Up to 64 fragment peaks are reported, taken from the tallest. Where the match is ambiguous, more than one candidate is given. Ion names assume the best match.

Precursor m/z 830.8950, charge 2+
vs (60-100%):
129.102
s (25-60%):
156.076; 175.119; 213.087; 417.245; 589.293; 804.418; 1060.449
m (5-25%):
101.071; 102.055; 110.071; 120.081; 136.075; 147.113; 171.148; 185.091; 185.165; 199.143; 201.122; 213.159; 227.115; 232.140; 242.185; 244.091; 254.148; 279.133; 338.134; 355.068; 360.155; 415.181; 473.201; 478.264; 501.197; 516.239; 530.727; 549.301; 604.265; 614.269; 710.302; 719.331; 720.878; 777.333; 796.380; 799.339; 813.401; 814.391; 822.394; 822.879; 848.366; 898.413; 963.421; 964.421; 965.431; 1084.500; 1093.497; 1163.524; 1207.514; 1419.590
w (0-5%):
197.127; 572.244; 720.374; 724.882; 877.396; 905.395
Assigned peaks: 156.076 is y1 +H, 227.115 is y2 +A, 614.269 is y5 +C[Carbamidomethyl]NL, 777.333 is y6 +Y, 848.366 is y7 +A, 1060.449 is y9 +PD, 530.727 is y9²⁺, 1207.514 is y10 +F, 1419.590 is y12 +PD, 710.302 is y12²⁺, 242.185 is b2 +LK, 813.401 is b7, 604.265 is b10²⁺ +AYC[Carbamidomethyl], 473.201 is y8-H2O²⁺, 796.380 is b7-NH3, 360.155 is int(PDF), 110.071 is immonium H, 120.081 is immonium F, 136.075 is immonium Y
Candidate: LKPDFPDAYC[Carbamidomethyl]NLAH 98%
Modifications: carbamidomethylation on C10
Chemical formula: C75H109N19O22S
Calculated mass: 1659.7715 Da
Precursor mass error: +2.4 ppm
Share of listed intensity explained: 31%
Bond coverage: 9 of 13
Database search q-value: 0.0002
From protein: UDP-N-acetylglucosamine--peptide N-acetylglucosaminyltransferase 110 kDa subunit (OGT, O15294)
Species: Homo sapiens
Cleavage: one end was not made by the enzyme

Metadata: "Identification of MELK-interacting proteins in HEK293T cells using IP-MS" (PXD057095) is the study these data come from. Species: Homo sapiens. Experimental condition: strain: HEK293T; material: cell lysate; extract: anti-FLAG immunoprecipitate, 3×FLAG peptide eluate; time: 48 h after transfection. Enzymatic digestion was performed using trypsin. Fragmentation: HCD; instrument: Q Exactive HF.